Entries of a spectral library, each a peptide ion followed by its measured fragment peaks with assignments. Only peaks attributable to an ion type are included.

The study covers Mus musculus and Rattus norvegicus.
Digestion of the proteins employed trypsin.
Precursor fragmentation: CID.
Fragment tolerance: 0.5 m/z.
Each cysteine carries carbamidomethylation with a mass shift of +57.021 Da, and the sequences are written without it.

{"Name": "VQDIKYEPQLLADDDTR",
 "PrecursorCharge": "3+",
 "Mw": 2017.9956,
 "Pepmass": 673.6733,
 "m_z": [276.16,456.23,506.32,551.49,572.39,607.97,621.26,622.28,692.29,693.36,700.20,782.45,805.36,806.44,839.28,872.50,876.49,877.51,896.68,918.52,1101.72],
 "intensity": [832,824,644,4160,1805,6567,3637,1070,9999,1893,997,823,5829,1467,651,752,1672,802,5161,1808,602],
 "assignment": ["y2","b4","y4","b9++","y10++","b10++","y5","y5 M+1","y6","y6 M+1","b12++","y13++","y7","y7 M+1","y14++","b15++","b7","b7 M+1","y15++","y8","b9"]}
Reliability: 99%